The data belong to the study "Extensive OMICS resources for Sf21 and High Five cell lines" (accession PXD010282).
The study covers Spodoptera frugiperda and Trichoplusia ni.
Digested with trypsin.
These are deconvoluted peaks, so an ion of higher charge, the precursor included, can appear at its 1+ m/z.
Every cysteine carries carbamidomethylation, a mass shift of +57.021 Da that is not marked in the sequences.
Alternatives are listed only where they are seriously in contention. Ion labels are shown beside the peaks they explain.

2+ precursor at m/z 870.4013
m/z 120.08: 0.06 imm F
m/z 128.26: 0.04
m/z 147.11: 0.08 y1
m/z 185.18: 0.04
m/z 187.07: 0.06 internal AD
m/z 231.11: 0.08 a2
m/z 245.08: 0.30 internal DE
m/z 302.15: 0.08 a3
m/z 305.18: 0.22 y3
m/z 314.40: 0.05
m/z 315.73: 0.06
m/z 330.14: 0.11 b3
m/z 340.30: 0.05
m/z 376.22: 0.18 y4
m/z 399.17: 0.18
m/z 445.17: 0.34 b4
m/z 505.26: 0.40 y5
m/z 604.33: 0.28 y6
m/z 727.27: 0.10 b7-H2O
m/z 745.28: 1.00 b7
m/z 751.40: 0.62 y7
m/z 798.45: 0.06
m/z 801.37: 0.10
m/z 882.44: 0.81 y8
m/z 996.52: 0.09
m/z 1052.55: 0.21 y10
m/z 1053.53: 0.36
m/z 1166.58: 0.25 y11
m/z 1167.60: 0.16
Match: [-17.0265]-QFADENGLMFVEASAK (very strong)
Mods: cyclisation to pyroglutamate on the N-terminus; Molecular formula: C77H114N18O26S; Cleavages seen: 12 of 15; Residues the ladder does not order: Q1-A3, S14-A15